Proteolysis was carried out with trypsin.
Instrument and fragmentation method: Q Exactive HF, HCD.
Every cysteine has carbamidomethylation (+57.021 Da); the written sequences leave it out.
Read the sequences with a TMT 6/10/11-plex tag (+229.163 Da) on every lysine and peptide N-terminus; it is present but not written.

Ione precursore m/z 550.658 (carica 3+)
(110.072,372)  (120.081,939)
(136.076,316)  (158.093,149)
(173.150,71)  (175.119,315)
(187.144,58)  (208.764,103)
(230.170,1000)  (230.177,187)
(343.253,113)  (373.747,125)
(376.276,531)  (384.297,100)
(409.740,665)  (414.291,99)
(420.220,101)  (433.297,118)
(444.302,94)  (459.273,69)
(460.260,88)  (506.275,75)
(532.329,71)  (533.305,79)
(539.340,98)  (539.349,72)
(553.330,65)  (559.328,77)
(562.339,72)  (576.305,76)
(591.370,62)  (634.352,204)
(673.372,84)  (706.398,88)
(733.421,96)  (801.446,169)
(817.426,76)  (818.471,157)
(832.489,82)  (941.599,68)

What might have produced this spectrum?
{"RIGFDVVTLSGTR": "99%"}

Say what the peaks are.
230.170 [tag ion], 120.081 [F immonium], 409.740 [b5^2+], 175.119 [y1], 634.352 [y6], 801.446 [b5-NH3], 818.471 [b5], 158.093 [y1-NH3], 420.220 [y4], 733.421 [y7], 832.489 [y8], 533.305 [y5], 559.328 [b8^2+], 576.305 [y11^2+], 539.349 [b3-NH3], 459.273 [b6^2+]

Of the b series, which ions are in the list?
b5, b6 and b8.

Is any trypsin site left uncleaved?
The enzyme failed to cut after R1, giving a count of 1.

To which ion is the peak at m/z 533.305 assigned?
m/z 533.305 is assigned as y5, that is, the last 5 residues (LSGTR), charge 1+.

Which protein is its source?
Cancer-related nucleoside-triphosphatase (NTPCR, Q9BSD7), residues 47 to 59.